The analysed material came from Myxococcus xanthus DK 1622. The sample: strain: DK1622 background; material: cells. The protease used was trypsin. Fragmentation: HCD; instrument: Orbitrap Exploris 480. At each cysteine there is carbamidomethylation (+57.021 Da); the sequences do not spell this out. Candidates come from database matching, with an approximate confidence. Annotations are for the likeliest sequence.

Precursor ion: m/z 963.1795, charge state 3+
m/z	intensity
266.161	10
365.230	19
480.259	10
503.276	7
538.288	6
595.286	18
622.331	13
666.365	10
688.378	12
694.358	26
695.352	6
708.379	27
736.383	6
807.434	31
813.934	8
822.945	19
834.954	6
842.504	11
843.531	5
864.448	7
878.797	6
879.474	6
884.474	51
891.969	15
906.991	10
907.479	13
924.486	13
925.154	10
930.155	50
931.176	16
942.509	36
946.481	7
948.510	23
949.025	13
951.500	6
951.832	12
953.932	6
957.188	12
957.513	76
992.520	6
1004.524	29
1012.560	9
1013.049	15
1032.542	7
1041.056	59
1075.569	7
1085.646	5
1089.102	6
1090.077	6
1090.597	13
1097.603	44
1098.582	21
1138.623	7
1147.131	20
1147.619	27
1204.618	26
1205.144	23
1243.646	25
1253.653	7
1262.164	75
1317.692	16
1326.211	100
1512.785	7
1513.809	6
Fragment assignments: 708.379 y7; 907.479 y9 +AQ; 1004.524 y10 +P; 1075.569 y11 +A; 538.288 y11(2+); 1243.646 y13 +PA; 622.331 y13(2+); 1512.785 y16 +PAT; 834.954 y17(2+) +R; 891.969 y18(2+) +N; 948.510 y19(2+) +L; 1012.560 y20(2+) +Q; 1041.056 y21(2+) +G; 1097.603 y22(2+) +L; 1147.131 y23(2+) +V; 1262.164 y25(2+) +DD; 1326.211 y26(2+) +K; 884.474 y26(3+); 930.155 y27(3+) +H; 365.230 b3 +VHK; 480.259 b4 +D; 595.286 b5 +D; 694.358 b6 +V; 807.434 b7 +L; 864.448 b8 +G; 992.520 b9 +Q; 688.378 b12(2+) +LNR; 822.945 b15(2+) +PAT; 906.991 b17(2+) +PA; 942.509 b18(2+) +A; 1090.597 b21(2+) +PAQ; 1032.542 y21-17(2+); 1089.102 y22-17(2+); 1138.623 y23-17(2+); 1253.653 y25-17(2+); 1317.692 y26-17(2+); 813.934 b15-18(2+); 957.188 precursor-18(3+); 957.513 precursor-17(3+); 266.161 internal-HK
Proposed peptides: {"VHKDDVLGQLNRPATPAAPAQPAGPRPN": 0.99}
Modifications: none | Chemical formula: C125H203N41O38 | Precursor mass error: -1.6 ppm | Matched intensity: 78% | Bonds covered: 17 of 27 | Protein's organism: Myxococcus xanthus | Peptide ends: one end was not made by the enzyme